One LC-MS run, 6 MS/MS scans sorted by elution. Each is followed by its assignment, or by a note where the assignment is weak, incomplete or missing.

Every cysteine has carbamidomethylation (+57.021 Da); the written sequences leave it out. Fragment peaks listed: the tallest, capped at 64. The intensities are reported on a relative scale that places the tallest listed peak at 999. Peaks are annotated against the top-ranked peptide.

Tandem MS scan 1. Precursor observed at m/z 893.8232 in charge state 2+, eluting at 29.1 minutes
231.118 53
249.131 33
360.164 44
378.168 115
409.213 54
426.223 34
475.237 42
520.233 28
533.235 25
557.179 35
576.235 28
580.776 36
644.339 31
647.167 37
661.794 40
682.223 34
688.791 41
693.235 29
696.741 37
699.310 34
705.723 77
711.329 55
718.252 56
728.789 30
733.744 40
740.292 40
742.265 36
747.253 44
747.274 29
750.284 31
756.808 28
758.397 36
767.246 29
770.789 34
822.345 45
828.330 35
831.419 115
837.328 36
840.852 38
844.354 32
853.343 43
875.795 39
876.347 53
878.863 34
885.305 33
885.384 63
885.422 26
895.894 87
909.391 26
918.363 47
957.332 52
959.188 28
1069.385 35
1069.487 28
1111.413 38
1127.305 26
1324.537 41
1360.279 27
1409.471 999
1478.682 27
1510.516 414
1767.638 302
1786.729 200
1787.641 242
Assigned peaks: {"409.213": "y3", "711.329": "y6", "1069.385": "y8", "1409.471": "y10", "1510.516": "y11", "378.168": "b3", "718.252": "b5", "747.253": "y11-NH3^2", "885.305": "parent-NH3^2"}
Putative peptide: EFTPY[Phospho]DY[Phospho]SQSDFK (0.90)

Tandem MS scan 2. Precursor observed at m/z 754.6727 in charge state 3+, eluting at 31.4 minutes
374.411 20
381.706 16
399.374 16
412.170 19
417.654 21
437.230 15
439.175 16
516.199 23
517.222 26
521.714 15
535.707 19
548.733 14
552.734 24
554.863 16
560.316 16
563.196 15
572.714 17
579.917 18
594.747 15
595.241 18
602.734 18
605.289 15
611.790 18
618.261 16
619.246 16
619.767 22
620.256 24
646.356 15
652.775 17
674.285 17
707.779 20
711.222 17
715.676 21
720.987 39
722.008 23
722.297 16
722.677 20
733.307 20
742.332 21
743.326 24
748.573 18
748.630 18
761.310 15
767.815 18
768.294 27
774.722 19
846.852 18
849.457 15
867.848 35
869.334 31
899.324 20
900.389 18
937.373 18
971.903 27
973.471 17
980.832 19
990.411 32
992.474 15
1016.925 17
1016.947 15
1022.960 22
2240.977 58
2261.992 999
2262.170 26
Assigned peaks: {"381.706": "y7^2", "849.457": "y8", "1016.925": "y18^2", "720.987": "y19^3", "517.222": "b5", "618.261": "b6", "733.307": "b7", "535.707": "b9^2", "722.008": "parent-H3PO4^3", "2261.992": "parent"}
Putative peptide: TKGDDTDT[Phospho]RDDISILATGCK (0.50); else TKGDDTDTRDDIS[Phospho]ILATGCK (0.25); else TKGDDTDTRDDISILAT[Phospho]GCK (0.10)

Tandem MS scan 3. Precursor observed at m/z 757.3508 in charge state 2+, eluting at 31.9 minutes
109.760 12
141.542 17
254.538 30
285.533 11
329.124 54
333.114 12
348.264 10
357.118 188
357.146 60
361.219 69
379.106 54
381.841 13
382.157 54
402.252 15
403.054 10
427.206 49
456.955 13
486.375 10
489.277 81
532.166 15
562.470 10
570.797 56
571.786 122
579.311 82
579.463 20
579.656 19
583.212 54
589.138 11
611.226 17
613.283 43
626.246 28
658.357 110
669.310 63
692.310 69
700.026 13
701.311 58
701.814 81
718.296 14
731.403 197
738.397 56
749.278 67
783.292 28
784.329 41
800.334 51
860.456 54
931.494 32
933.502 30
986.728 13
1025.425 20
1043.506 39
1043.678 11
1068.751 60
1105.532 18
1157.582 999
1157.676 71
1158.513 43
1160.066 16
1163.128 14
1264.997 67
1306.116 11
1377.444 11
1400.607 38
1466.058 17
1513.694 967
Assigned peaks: {"361.219": "y3", "489.277": "y5", "731.403": "y7", "860.456": "y8", "931.494": "y9", "1157.582": "y11", "1400.607": "y12", "357.118": "b2", "583.212": "b4", "783.292": "b6", "1025.425": "b8", "1043.506": "y10-NH3", "329.124": "a2", "1513.694": "parent", "669.310": "internal-PEAEEI"}
Putative peptide: LY[Phospho]PEAEEIGASVR (0.99)

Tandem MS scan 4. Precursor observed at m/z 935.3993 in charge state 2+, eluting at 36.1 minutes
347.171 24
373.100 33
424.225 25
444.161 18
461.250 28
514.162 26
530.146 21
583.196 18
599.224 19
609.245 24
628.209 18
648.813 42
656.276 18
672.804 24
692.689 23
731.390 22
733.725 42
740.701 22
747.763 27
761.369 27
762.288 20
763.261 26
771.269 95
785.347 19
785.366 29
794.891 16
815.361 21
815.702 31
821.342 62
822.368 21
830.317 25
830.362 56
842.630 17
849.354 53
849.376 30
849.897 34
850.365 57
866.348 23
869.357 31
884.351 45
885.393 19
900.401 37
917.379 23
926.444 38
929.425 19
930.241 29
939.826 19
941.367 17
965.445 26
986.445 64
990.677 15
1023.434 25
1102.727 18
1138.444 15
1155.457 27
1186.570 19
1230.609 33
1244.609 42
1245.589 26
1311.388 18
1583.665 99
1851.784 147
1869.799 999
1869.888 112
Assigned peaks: {"830.362": "y6", "929.425": "y7", "986.445": "y8", "1186.570": "y10", "1583.665": "y13", "849.354": "y15^2", "771.269": "b8", "884.351": "b9", "941.367": "b10", "1155.457": "b12", "866.348": "b9-H2O", "1869.799": "parent"}
Putative peptide: ATGGPY[Phospho]GSLGVDYEFEK (0.99)

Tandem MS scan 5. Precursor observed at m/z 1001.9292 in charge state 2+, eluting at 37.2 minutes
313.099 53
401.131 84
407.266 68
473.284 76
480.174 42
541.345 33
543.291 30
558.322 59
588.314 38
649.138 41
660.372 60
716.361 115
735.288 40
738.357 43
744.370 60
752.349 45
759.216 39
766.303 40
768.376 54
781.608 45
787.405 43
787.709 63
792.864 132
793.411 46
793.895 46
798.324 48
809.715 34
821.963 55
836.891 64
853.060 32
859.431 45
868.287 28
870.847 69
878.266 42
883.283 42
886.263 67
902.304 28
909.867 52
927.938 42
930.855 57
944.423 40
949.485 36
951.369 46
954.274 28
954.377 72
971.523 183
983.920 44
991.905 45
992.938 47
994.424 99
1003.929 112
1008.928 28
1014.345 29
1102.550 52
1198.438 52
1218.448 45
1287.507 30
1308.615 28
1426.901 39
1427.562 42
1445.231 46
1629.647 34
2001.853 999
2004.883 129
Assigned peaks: {"473.284": "y4", "588.314": "y5", "716.361": "y6", "787.405": "y7", "971.523": "y9", "1102.550": "y10", "792.864": "y14^2", "944.423": "y17^2", "759.216": "b6", "1287.507": "b12", "1629.647": "b15", "401.131": "b4-H2O", "883.283": "b8-H2O", "1014.345": "b9-H2O", "1198.438": "b11-H2O", "992.938": "parent-H2O^2"}
Putative peptide: DESSPY[Phospho]AAMLAAQDVAQR (0.99)

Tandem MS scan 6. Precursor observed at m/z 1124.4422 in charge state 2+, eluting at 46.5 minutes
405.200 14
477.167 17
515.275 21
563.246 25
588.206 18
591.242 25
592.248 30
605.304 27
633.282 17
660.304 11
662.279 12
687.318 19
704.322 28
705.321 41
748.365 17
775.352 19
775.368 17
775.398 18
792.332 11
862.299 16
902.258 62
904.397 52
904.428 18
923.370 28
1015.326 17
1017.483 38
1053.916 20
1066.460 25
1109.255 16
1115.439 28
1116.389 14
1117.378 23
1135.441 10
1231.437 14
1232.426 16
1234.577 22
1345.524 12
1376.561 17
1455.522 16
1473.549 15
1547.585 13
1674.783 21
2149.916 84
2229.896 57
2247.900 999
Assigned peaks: {"477.167": "y3", "902.258": "y6", "1015.326": "y7", "1116.389": "y8", "1231.437": "y9", "1473.549": "y11", "591.242": "b6", "704.322": "b7", "775.368": "b8", "904.397": "b9", "1017.483": "b10", "588.206": "y4-H2O", "1455.522": "y11-H2O", "563.246": "a6", "1115.439": "parent-H2O^2", "2247.900": "parent"}
Putative peptide: AAFDDAIAELDTLS[Phospho]EESY[Phospho]K (0.40); else AAFDDAIAELDTLSEES[Phospho]Y[Phospho]K (0.35); else AAFDDAIAELDTLS[Phospho]EES[Phospho]YK (0.10)

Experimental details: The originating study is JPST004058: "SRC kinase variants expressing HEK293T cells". The sample analysed here came from Homo sapiens. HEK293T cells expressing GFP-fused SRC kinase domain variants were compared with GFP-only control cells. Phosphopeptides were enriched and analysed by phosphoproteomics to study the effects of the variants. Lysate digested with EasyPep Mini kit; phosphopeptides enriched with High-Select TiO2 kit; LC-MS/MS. Conditions of this sample: strain: HEK293T; material: cell lysate; extract: TiO2 phosphopeptide enrichment. For digestion, trypsin was used.